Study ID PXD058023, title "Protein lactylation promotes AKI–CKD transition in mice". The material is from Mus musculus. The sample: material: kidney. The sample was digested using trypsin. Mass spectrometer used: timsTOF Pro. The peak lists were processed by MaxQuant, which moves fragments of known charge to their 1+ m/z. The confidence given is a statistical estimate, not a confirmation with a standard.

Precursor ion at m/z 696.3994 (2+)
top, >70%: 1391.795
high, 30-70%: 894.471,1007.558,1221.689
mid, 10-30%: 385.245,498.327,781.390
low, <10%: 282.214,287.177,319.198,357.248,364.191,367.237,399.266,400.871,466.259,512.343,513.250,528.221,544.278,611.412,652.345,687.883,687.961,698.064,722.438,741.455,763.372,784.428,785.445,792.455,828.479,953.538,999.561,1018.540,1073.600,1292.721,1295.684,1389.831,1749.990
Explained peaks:
m/z 319.198: y3
m/z 466.259: y4
m/z 652.345: y5
m/z 781.390: y6
m/z 894.471: y7
m/z 1007.558: y8
m/z 1221.689: y9
m/z 1292.721: y10
m/z 385.245: b3
m/z 498.327: b4
m/z 611.412: b5
m/z 1073.600: b8
m/z 763.372: y6-H2O
m/z 367.237: b3-H2O
m/z 722.438: b6-H2O
m/z 357.248: a3
m/z 687.883: parent-NH3²⁺
m/z 1391.795: parent
m/z 512.343: internal AK[hydroxyisobutyryl]II
Potential peptides:
1. VAK[hydroxyisobutyryl]IIEWFTAK - 90%
Modified residues: hydroxyisobutyrylation on K3 | Error: -1.3 ppm | Explained intensity: 89% | Bond coverage: 8 of 10 | Order not shown by the fragments: T9-K11